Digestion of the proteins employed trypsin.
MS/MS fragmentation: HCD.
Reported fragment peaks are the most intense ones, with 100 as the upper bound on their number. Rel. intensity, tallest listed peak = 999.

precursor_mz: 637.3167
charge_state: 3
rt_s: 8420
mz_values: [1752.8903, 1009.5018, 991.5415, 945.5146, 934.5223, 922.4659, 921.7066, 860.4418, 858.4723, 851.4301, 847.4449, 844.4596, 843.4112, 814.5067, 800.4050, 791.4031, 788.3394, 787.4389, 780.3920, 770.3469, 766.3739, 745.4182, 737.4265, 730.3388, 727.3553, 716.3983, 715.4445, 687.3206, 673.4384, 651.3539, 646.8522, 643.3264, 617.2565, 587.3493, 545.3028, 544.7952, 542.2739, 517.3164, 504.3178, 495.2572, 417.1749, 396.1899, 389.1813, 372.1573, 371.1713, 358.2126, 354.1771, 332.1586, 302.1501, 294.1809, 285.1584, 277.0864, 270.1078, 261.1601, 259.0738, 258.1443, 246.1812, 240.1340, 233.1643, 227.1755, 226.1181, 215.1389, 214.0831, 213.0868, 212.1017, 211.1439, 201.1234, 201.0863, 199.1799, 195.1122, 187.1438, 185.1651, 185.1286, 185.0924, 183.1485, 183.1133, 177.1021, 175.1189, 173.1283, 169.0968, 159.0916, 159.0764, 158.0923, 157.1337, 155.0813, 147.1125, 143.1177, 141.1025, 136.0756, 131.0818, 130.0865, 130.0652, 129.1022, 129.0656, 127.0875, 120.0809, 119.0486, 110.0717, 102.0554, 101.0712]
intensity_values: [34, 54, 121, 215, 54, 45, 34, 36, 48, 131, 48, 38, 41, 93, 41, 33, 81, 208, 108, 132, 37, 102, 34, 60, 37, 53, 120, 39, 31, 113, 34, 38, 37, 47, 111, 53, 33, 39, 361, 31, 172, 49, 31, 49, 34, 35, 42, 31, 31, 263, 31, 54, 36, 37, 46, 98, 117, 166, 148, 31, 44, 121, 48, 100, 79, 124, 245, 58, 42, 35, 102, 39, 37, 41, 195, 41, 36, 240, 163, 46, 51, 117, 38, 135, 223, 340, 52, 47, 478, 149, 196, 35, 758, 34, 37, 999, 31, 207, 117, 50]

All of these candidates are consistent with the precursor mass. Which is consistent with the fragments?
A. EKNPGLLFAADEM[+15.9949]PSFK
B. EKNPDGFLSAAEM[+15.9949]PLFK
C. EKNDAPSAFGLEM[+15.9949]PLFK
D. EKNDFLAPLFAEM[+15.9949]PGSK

B
Series b and y, matched ions: 4 for A, 9 for B, 6 for C and 2 for D.

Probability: 99%
Peak assignments: a1 = 102.0554, F immonium = 120.0809, y1-18 = 129.1022, y1-17 = 130.0865, y1 = 147.1125, b4-18(2+) = 226.1181, b2-18 = 240.1340, b2 = 258.1443, int(PDG) = 270.1078, y2 = 294.1809, b3-18 = 354.1771, int(PLF) = 358.2126, int(PDGF) = 417.1749, y4 = 504.3178, y5 = 651.3539, y6-64 = 716.3983, b7-18 = 770.3469, y6 = 780.3920, y7-64 = 787.4389, y7 = 851.4301, y8-64 = 858.4723, y8 = 922.4659, y9 = 1009.5018